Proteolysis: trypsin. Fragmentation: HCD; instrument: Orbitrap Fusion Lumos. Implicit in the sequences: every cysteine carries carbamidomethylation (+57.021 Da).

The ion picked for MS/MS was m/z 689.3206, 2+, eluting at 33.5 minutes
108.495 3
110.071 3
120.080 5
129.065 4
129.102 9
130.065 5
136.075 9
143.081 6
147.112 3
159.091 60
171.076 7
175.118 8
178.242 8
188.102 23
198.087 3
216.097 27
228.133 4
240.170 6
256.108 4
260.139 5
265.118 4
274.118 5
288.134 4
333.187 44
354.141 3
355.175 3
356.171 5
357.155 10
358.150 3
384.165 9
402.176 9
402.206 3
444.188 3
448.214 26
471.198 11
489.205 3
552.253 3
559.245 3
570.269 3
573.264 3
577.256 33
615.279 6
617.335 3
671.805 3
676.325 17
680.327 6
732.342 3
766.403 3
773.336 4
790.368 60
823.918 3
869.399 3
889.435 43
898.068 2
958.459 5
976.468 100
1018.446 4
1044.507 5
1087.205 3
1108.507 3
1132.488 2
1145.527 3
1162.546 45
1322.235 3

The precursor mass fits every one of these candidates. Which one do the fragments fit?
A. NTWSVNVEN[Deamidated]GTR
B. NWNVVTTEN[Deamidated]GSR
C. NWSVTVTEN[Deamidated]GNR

The answer is A. The matched b and y ions number 12 for A, 1 for B and 2 for C.

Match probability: 99%
Ion assignments:
immonium W	159.091
y1	175.118
a2	188.102
b2-H2O	198.087
b2	216.097
internal-WS-H2O	256.108
internal-TW-CO	260.139
internal-WS	274.118
internal-TW	288.134
y3	333.187
b3-H2O	384.165
b3	402.176
y4	448.214
b4-H2O	471.198
b4	489.205
y5-H2O	559.245
b5-H2O	570.269
y10-NH3^2	573.264
y5	577.256
y6	676.325
y7-NH3	773.336
y7	790.368
y8	889.435
y9-H2O	958.459
y9	976.468
y10-NH3	1145.527
y10	1162.546